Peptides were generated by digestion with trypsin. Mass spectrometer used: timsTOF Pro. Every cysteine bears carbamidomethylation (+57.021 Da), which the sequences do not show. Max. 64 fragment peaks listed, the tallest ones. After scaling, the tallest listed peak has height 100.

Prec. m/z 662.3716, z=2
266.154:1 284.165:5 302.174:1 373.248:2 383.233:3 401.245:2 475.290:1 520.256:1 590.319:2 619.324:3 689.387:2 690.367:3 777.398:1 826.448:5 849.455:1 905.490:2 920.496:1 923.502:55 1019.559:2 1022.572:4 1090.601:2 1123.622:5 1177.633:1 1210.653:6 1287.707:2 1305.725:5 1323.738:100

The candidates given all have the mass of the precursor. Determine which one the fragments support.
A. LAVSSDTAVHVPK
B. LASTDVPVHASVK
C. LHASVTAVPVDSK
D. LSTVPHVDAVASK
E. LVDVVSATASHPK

The peptide is LSTVPHVDAVASK (D).

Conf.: 0.99
Assignments: [(284.17, "b3-H2O"), (302.17, "b3"), (373.25, "a4"), (383.23, "b4-H2O"), (401.25, "b4"), (475.29, "y5"), (520.26, "internal PHVDA"), (590.32, "y6"), (619.32, "internal PHVDAV"), (689.39, "y7"), (826.45, "y8"), (849.46, "b8"), (905.49, "y9-H2O"), (920.50, "b9"), (923.50, "y9"), (1019.56, "b10"), (1022.57, "y10"), (1090.60, "b11"), (1123.62, "y11"), (1177.63, "b12"), (1210.65, "y12"), (1323.74, "parent")]